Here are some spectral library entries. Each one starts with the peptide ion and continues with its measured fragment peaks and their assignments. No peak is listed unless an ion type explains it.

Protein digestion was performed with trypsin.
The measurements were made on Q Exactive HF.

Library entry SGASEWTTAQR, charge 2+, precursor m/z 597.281
978.464:0.34 y8
891.431:0.29 y7
762.388:1.00 y6
745.364:0.08 y6-NH3
744.380:0.07 y6-H2O
576.309:0.77 y5
475.260:0.41 y4
414.159:0.11 b5-H2O
374.214:0.17 y3
303.175:0.14 y2
303.131:0.08 b4
286.151:0.08 y2-NH3
285.118:0.14 b4-H2O
217.081:0.12 internal-SE
216.098:0.46 b3
199.071:0.18 internal-SE-H2O
198.087:0.13 b3-H2O
189.086:0.15 internal-SE-CO
175.119:0.51 y1
159.091:0.36 imm W
159.076:0.16 internal-AS
158.092:0.11 y1-NH3
145.061:0.70 b2
141.067:0.07 internal-AS-H2O
129.112:0.10 imm R
Confidence: 99%